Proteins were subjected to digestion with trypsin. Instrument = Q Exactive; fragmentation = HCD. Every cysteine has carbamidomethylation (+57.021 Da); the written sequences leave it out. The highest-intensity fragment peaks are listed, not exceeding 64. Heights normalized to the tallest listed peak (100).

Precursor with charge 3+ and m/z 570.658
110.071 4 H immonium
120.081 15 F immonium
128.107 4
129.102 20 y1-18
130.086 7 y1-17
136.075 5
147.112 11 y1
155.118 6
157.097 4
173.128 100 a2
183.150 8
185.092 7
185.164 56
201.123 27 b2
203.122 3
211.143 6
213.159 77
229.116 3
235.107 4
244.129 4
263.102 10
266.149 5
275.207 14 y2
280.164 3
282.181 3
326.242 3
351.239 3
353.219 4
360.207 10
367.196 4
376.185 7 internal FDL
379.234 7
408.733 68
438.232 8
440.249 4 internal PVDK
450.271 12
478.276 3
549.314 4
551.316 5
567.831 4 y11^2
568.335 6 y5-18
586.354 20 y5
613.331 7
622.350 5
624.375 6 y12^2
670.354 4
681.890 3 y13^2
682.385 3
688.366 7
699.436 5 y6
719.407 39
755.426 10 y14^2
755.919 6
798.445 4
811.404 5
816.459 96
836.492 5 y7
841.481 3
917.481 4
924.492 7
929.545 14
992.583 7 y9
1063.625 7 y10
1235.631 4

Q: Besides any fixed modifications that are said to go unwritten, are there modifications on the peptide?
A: None to report.

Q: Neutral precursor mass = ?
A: (m/z − 1.00728) × 3 = 1708.952 Da.

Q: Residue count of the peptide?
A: A total of 16 residues.

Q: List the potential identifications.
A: TVFDLAAGVHLPVDKK
Confidence in the match: 0.99